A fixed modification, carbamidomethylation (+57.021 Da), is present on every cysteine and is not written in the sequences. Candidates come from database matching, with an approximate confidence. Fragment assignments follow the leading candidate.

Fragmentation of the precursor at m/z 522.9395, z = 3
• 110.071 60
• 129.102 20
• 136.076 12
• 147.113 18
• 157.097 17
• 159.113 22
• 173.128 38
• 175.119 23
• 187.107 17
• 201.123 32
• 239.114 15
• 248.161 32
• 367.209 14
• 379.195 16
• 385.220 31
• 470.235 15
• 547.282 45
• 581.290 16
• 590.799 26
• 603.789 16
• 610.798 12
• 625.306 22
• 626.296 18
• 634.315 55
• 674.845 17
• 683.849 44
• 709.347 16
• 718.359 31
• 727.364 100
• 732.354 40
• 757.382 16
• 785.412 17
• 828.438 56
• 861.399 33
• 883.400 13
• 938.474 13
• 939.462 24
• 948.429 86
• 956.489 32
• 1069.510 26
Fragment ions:
| m/z | ion |
|---|---|
| 147.113 | y1+ +K |
| 248.161 | y2+ +T |
| 385.220 | y3+ +H |
| 828.438 | y7+ |
| 956.489 | y8+ +Q |
| 547.282 | y9++ +H |
| 590.799 | y10++ +S |
| 634.315 | y11++ +S |
| 683.849 | y12++ +V |
| 727.364 | y13++ +S |
| 201.123 | b2+ +LS |
| 1069.510 | b10+ |
| 129.102 | y1-H2O+ |
| 367.209 | y3-H2O+ |
| 939.462 | y8-NH3+ |
| 470.235 | y8-NH3++ |
| 625.306 | y11-H2O++ |
| 674.845 | y12-H2O++ |
| 718.359 | y13-H2O++ |
| 173.128 | a2+ |
| 159.113 | int. SV-CO |
| 187.107 | int. SV |
| 239.114 | int. HT |
| 110.071 | imm(H) |
Top hit: LSVSSHQGSWLHTK [0.99]
Calculated mass: 1565.7950 Da | Precursor error: +1.0 ppm | Backbone bonds with an ion: 11 of 13

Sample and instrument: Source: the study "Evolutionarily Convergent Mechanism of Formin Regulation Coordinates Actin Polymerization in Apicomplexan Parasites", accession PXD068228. Sample from Toxoplasma gondii ME49. Proteins were digested with trypsin. These spectra were measured on Orbitrap Eclipse.